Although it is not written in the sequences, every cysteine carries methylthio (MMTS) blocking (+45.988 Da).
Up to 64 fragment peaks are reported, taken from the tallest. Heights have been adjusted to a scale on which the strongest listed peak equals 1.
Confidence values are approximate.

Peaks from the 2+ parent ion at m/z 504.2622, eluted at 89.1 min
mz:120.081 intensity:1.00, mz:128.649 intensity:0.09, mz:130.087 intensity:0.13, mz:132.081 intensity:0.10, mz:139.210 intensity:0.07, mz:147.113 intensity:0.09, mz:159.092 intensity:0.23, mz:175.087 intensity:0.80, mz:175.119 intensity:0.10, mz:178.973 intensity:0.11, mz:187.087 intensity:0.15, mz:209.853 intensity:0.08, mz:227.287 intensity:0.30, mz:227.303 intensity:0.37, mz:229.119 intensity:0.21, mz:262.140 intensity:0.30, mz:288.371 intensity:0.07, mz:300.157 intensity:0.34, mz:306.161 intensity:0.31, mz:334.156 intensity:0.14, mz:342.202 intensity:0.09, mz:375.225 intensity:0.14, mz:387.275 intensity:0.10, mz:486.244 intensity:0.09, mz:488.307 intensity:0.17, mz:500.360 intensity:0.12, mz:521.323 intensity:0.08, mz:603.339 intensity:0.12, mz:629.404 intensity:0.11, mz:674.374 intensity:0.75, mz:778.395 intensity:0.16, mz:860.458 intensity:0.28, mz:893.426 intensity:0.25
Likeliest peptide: FWADLIDK
Posterior probability: 0.99
Mods: none
Molecular formula: C49H70N10O13
Mass error: -2.5 ppm
Share of listed intensity explained: 58%
Fragment ions: 120.081 = imm(F), 130.087 = y1-NH3+, 147.113 = y1+, 159.092 = imm(W), 229.119 = int DL, 262.140 = y2+, 300.157 = int ADL, 306.161 = a2+, 334.156 = b2+, 342.202 = int DLI, 375.225 = y3+, 488.307 = y4+, 603.339 = y5+, 674.374 = y6+, 860.458 = y7+

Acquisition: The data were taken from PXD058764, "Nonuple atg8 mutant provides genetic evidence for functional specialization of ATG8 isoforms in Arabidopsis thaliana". The sample comes from Arabidopsis thaliana. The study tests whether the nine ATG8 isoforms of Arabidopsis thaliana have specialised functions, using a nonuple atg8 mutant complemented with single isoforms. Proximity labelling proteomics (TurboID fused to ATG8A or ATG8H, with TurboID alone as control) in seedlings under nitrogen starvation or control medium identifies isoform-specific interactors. Experimental condition: strain: Col-0; material: seedlings, 7-day-old; extract: streptavidin pull-down of biotinylated proteins, on-bead trypsin digest. Protein digestion was performed with trypsin. Instrument: Orbitrap Exploris 480; fragmentation: HCD.